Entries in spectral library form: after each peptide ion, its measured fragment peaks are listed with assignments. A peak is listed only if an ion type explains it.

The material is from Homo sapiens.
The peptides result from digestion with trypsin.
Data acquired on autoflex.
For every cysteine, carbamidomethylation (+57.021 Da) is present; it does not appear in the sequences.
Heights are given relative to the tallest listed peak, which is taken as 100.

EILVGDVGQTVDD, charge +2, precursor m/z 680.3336
243.1347	58	b2
437.2697	35	b4-H2O
449.1866	66	y4
512.3022	56	b5
609.3197	38	b6-H2O
698.4024	33	a7
726.4044	100	b7
733.3293	33	y7
783.4202	35	b8
911.4809	56	b9
1012.5244	36	b10
Posterior probability: 0.99